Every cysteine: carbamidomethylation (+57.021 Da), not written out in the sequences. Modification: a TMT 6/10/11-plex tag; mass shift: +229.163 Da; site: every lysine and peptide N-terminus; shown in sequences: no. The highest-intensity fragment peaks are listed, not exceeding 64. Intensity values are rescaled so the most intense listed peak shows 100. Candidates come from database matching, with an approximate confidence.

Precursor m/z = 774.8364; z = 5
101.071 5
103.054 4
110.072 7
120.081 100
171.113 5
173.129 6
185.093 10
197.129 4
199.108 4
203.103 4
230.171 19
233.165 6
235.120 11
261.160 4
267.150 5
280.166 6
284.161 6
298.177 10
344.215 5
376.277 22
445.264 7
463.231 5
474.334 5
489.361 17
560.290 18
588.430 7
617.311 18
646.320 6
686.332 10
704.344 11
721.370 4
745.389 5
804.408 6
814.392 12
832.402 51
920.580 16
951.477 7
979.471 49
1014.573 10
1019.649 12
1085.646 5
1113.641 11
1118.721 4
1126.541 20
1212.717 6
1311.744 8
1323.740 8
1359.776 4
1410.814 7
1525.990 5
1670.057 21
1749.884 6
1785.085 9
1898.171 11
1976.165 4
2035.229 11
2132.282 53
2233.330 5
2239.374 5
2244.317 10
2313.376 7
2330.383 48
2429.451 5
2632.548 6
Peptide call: NTN[Deamidated]GSQFFITTVPTPHLDGKHVVFGQVIK (prob. 0.99)
Mods: deamidation on N3; Mass error: +0.2 ppm; Explained intensity: 83%; Protein: Peptidyl-prolyl cis-trans isomerase D (PPID, Q08752); Residues: 126-154; Organism: Homo sapiens; Residues the ladder does not order: I9-T11, G19-H21, F24-Q26
Matched peaks: 120.081 imm F | 2132.282 y15 | 832.402 b6 | 979.471 b7 | 2330.383 y17 | 376.277 y1 | 1670.057 y11 | 1126.541 b8 | 230.171 whole tag | 617.311 b4 | 560.290 b3 | 489.361 y2 | 920.580 y6 | 1019.649 y7 | 814.392 b6-18 | 1898.171 y13 | 2035.229 y14 | 704.344 b5 | 235.120 internal-PH | 686.332 b5-18 | 185.093 internal-TT-18 | 298.177 internal-TVP | 1785.085 y12 | 588.430 y3 | 2313.376 y17-17 | 951.477 a7 | 445.264 b2 | 110.072 imm H | 233.165 internal-FI-28 | 804.408 a6 | 280.166 internal-TVP-18 | 2233.330 y16 | 171.113 internal-PT-28 | 2429.451 y18 | 101.071 imm Q | 344.215 b1 | 463.231 internal-PHLD | 197.129 internal-VP | 199.108 internal-PT | 203.103 internal-TT | 1118.721 y8 | 261.160 internal-FI

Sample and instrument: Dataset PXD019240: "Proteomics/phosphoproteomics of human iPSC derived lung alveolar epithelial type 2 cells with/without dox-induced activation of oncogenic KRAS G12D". Sampled organism(s): Homo sapiens. Conditions of this sample: strain: iPSC line with NKX2-1 GFP and SFTPC tdTomato reporters; material: iPSC-derived alveolar epithelial type 2 cells; genotype: doxycycline-inducible KRAS G12D in AAVS1; extract: whole proteome; tmt mix: doxycycline vs vehicle. Peptides were generated by digestion with trypsin. Data were collected on Q Exactive HF-X. Charge deconvolution was applied to those fragments whose charge was readable.